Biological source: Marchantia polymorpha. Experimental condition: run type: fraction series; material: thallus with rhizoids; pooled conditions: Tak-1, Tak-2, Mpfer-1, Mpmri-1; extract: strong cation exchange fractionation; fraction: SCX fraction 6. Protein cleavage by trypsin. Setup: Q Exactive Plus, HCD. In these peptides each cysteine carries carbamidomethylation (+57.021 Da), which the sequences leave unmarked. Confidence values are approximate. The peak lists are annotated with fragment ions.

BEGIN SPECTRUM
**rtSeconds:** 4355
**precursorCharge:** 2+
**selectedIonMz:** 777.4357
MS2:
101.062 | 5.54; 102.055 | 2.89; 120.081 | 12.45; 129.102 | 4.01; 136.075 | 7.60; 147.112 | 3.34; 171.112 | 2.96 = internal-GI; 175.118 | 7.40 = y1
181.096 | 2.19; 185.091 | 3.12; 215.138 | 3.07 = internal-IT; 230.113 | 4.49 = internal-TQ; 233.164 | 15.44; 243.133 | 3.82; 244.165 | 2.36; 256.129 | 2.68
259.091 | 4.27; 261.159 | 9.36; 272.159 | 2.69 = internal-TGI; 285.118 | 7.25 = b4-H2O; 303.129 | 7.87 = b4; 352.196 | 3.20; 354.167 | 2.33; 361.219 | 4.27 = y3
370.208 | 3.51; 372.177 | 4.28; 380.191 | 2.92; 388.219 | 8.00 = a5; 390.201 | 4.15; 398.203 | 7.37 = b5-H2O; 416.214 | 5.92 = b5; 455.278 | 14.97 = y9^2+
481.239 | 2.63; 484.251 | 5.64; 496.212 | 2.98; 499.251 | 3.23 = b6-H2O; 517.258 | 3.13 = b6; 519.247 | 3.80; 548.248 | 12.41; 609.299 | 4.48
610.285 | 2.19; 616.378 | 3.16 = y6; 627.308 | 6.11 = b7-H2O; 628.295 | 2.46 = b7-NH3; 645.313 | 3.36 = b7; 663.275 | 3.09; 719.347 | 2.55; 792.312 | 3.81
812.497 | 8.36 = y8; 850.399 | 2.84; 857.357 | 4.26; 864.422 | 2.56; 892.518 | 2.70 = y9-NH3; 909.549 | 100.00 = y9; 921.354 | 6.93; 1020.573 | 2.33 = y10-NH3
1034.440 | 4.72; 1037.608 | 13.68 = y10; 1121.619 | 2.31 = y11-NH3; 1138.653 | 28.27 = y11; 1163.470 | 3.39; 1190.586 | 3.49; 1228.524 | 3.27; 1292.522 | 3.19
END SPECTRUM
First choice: GSTGITQPPVAAISVR
Certainty: near certain
Elemental formula: C67H116N20O22
Theoretical neutral mass: 1552.8573 Da
Cleavages seen: 8 of 15
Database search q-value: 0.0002
From protein: Mannosylglycerate hydrolase MGH1-like glycoside hydrolase domain-containing protein (AXG93_203s1060, A0A176VKA5)
Position in protein: 384-399
Taxon: Marchantia polymorpha
Neutral mass: 1552.857 Da